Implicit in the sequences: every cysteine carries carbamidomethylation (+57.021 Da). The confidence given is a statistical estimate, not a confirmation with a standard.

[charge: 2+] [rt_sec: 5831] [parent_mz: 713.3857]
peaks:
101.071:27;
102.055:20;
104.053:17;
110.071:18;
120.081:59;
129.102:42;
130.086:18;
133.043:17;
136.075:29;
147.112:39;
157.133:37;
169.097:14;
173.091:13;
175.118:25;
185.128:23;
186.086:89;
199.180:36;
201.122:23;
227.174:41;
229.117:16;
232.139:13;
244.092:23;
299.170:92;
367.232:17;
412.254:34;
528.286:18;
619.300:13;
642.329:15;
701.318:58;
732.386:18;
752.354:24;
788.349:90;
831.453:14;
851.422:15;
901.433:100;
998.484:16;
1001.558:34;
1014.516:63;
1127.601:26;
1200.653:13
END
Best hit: ANLLLLSPENEGR
Confidence: secure
Also possible: none in contention
Mods: none
Formula: C61H104N18O21
Theoretical neutral mass: 1424.7623 Da
Error: -3.9 ppm
From protein: Nardilysin b (N-arginine dibasic convertase) (NRDC, A0A671VPY5)
Residues the ladder does not order: A1-N2, P8-E11
Assignments: y(8) 901.433, b(3) 299.170, y(7) 788.349, b(2) 186.086, y(9) 1014.516, y(6) 701.318, int LL 227.174, int LL-CO 199.180, b(4) 412.254, y(10) 1127.601, y(1) 175.118, int EN 244.092, int LS 201.122, imm E 102.055, y(2) 232.139

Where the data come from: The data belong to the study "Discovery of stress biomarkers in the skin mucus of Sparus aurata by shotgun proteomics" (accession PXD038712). The origin of the sample is Sparus aurata. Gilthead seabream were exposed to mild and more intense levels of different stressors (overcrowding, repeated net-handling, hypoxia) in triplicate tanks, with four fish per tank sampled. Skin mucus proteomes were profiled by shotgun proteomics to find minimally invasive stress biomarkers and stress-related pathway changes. Sample details: material: skin mucus; treatment: hypoxia. The digestion used trypsin. Spectrometer: Q Exactive.